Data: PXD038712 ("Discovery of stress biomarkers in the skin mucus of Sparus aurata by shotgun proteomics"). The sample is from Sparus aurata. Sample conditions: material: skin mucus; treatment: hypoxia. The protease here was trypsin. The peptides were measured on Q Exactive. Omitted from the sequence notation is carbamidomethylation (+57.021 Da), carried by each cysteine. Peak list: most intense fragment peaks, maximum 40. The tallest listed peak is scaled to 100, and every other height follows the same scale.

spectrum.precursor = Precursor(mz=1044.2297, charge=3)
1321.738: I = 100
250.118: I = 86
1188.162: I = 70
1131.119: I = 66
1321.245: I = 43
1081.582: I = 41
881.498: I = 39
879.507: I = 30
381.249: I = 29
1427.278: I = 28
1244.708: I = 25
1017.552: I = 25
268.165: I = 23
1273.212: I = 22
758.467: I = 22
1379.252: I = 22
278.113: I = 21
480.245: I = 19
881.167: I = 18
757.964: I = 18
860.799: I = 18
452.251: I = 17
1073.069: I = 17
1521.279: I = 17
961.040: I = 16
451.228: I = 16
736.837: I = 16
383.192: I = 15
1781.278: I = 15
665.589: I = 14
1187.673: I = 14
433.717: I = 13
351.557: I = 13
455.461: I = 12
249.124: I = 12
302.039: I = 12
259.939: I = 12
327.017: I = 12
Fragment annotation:
250.12	a2
268.17	int. PGL
278.11	b2
381.25	int. PGLI
383.19	int. DPGL
480.25	int. PDPGL
1017.55	y18^2+
1073.07	y19-17^2+
1081.58	y19^2+
1131.12	y20^2+
1187.67	y21^2+
1321.25	y24^2+
1321.74	y24^2+ isotope
1427.28	y26^2+
Call: NYPDPGLIVQNYGADALRLYLINSPVVR, 0.60
Neutral mass: 3129.667 Da